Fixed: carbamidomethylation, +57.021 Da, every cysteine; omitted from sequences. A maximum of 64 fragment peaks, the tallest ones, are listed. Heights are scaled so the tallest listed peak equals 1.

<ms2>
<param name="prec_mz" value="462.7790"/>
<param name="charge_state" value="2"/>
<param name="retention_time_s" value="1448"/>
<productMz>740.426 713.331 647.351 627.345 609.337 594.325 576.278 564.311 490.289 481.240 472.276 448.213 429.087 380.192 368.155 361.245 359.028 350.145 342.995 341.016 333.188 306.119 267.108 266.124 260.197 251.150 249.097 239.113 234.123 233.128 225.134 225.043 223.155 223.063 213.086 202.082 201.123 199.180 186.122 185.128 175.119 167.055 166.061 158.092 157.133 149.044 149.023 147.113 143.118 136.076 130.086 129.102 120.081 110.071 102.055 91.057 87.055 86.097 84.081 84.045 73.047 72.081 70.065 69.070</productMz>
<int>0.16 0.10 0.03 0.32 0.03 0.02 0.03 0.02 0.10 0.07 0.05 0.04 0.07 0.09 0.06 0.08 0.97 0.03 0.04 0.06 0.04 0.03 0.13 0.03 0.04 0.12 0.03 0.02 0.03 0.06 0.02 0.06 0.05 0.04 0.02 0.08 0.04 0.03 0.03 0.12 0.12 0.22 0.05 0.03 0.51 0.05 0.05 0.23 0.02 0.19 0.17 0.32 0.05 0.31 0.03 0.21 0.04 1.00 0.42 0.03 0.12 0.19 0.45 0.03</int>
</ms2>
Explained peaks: y1 147.11 | y2 260.20 | y3 361.25 | y4 490.29 | y5 627.35 | y6 740.43 | b2 185.13 | b5 564.31 | b6^2 333.19 | y1-18 129.10 | y1-17 130.09 | y4-18 472.28 | y5-18 609.34 | b6-18 647.35 | a2 157.13 | int(HET-18) 350.15 | int(HET) 368.16 | int(IHE) 380.19 | int(IHET) 481.24 | immonium E-18 84.05 | immonium K-17 84.08 | immonium L/I 86.10 | immonium E 102.06 | immonium H 110.07
Ranking:
- AIIHETLK (confidence 0.98)
Mods: none | Chemical formula: C42H73N11O12 | Precursor mass error: -0.6 ppm | Explained intensity: 52% | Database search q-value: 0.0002 | Organism: Schistosoma mansoni | Measured neutral mass: 923.543 Da

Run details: The sample comes from Schistosoma mansoni. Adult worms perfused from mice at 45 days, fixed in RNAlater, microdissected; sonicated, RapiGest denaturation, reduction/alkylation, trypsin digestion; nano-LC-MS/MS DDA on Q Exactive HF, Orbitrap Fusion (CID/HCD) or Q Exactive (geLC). Experimental condition: material: male posterior third (back end); time: adult, 45 days after mouse infection; sex: male. Digest: trypsin.